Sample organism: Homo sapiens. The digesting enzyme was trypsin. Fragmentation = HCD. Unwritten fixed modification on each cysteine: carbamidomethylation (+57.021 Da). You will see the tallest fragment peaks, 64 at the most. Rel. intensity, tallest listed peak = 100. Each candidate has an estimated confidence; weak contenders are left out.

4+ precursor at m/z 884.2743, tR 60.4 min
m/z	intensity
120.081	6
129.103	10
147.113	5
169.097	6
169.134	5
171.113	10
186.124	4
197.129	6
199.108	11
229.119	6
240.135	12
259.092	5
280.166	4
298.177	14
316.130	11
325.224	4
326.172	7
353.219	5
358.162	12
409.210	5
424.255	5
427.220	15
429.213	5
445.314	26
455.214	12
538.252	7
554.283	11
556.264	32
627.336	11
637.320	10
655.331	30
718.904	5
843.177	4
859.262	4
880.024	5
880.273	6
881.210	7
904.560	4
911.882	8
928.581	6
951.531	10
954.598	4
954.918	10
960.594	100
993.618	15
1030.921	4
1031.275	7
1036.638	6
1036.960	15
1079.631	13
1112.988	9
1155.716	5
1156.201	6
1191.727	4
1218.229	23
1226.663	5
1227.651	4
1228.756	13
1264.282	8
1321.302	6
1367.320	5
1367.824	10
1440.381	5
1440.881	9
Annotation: y27^3 (960.594) | b5 (556.264) | b6 (655.331) | y4 (445.314) | b4 (427.220) | y28^3 (993.618) | b3 (298.177) | y22^2 (1228.756) | y30^3 (1079.631) | int(PVEE) (455.214) | int(PAA) (240.135) | int(VEE) (358.162) | b2 (199.108) | int(PVEEV) (554.283) | a6 (627.336) | b6-H2O (637.320) | a2 (171.113) | y1-H2O (129.103) | y27^2 13C (1440.881) | y23^2 (1264.282) | int(PVE) (326.172) | b5-H2O (538.252) | int(PV) (197.129) | precursor-NH3^4 13C (880.273) | y29^3 (1036.638) | int(VE) (229.119) | int(PA) (169.097) | imm(F) (120.081) | y1 (147.113) | precursor-NH3^4 (880.024) | int(PV-CO) (169.134) | int(PAAI) (353.219) | y27^2 (1440.381) | int(PAAIA) (424.255) | int(EE) (259.092) | b4-H2O (409.210) | y25^3 (904.560) | int(GK) (186.124) | b3-H2O (280.166) | y23^3 (843.177)
Suggested sequence: TPVEEVPAAIAPFQGRVLIGVGKLLRVYDLGKK
Match confidence: 0.90
Chemical formula: C164H273N43O43 | Mass error: +5.2 ppm | Share of listed intensity explained: 73% | Bonds covered: 10 of 32 | From protein: Splicing factor 3B subunit 3 (SF3B3, Q15393) | Taxon: Homo sapiens | Residues the ladder does not order: T1-P2, P7-A8, A9-I10, P12-D29, L30-K32